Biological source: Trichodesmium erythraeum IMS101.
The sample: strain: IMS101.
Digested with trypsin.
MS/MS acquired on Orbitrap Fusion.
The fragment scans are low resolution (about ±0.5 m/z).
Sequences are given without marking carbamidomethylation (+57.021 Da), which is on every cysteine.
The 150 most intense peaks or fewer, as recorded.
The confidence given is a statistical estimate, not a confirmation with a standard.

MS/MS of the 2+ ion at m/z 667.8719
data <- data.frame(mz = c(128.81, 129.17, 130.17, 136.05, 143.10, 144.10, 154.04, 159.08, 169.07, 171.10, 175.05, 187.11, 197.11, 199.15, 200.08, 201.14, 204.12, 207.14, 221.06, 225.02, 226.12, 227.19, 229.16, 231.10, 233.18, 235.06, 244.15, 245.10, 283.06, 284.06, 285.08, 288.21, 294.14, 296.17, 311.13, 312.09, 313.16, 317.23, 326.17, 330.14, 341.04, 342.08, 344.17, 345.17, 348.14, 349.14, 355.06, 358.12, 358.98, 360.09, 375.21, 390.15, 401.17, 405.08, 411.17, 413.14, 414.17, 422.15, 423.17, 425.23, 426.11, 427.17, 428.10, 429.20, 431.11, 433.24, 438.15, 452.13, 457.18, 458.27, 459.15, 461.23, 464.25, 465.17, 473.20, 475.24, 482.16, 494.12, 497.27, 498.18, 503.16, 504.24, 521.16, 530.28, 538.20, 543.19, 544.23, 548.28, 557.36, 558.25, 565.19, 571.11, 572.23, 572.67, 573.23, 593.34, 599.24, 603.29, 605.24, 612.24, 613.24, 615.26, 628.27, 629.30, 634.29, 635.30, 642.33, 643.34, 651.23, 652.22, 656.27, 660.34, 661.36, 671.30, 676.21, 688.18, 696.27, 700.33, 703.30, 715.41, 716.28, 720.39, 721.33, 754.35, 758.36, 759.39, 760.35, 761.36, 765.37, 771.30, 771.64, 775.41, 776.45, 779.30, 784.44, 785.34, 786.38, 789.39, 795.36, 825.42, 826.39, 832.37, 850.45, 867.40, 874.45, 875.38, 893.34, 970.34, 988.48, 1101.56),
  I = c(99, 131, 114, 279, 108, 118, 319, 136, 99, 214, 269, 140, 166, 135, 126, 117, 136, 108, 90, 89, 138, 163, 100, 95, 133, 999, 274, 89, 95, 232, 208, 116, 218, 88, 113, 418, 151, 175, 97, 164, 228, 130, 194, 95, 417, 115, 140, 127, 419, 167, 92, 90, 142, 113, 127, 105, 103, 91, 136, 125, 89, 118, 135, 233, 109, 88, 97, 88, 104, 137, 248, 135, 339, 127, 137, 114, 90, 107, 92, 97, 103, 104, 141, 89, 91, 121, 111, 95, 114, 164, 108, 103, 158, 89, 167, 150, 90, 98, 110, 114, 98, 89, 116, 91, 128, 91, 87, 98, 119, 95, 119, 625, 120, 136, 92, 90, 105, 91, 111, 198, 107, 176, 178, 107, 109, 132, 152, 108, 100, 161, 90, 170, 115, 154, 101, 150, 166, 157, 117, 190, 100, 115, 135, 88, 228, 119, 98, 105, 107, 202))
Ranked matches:
1. SM[+15.9949]ILVDPVFIGK, probability 0.99
Precursor mass error: -1.7 ppm | Intensity explained: 19% | Bonds covered: 8 of 11 | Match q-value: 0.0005 | From protein: Alpha/beta hydrolase fold (Tery_3526, Q10YQ9) | Protein positions: 122-133 | Protein's organism: Trichodesmium erythraeum | Stretches of unproven order: S1-M2, P7-V8, G11-K12
Fragment matches:
ion	m/z
y2-NH3	187.11
y2	204.12
a2	207.14
b2	235.06
y3	317.23
b3-H2O	330.14
b3	348.14
a4	433.24
b4	461.23
y4	464.25
y4 isotope	465.17
y6	660.34
y6 isotope	661.36
b7-H2O	754.35
y7	775.41
y8	874.45
y8 isotope	875.38